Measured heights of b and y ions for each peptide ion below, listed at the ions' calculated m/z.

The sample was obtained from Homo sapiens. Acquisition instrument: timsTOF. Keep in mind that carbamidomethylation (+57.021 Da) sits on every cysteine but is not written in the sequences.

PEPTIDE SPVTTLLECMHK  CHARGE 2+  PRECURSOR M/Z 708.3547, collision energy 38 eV
185.092 239 b2
284.160 562 b3
284.172 297 y2
385.208 342 b4
415.212 364 y3
486.256 306 b5
575.243 432 y4
599.340 382 b6
704.285 675 y5
712.424 999 b7
817.370 801 y6
841.467 40 b8
930.454 810 y7
1031.501 679 y8
1132.538 423 b10
1132.549 526 y9
1231.617 315 y10
1269.597 180 b11

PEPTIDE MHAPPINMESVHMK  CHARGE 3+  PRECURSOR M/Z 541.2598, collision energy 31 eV
269.107 577 b2
278.153 302 y2
324.170 483 b6++
340.144 315 b3
415.212 999 y3
431.202 563 y7++
437.197 852 b4
511.233 322 b9++
514.281 510 y4
534.249 309 b5
601.313 429 y5
641.818 724 y11++
647.333 577 b6
730.355 872 y6
738.333 577 b13++
761.376 309 b7
861.396 583 y7
892.417 449 b8
975.439 355 y8
1185.575 342 y10

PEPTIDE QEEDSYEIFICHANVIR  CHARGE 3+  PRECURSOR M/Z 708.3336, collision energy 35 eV
258.108 553 b2
387.151 435 b3
387.271 134 y3
435.224 887 y7++
491.766 731 y8++
501.314 592 y4
565.300 854 y9++
572.352 575 y5
621.842 441 y10++
686.364 201 y11++
709.410 530 y6
752.273 279 b6
767.895 380 y12++
811.411 910 y13++
868.925 692 y14++
869.441 999 y7
881.316 340 b7
918.399 324 b15++
933.446 340 y15++
982.525 659 y8
994.400 312 b8
997.967 391 y16++
1129.594 262 y9
1141.468 296 b9
1242.678 190 y10

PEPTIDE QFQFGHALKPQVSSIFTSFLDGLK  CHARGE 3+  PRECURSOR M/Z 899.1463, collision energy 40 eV
404.193 542 b3
545.329 658 y5
745.342 240 b6
778.404 627 b14++
779.430 837 y7
880.477 271 y8
883.988 380 y16++
908.481 999 b16++
940.530 550 y17++
1057.558 426 b9
1190.110 627 b21++

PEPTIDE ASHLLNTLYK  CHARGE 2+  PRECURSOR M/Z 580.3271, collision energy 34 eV
296.135 817 b3
310.176 660 y2
522.303 539 b5
524.308 495 y4
636.346 504 b6
638.351 747 y5
737.394 999 b7
751.435 382 y6
864.519 573 y7
1013.541 330 b9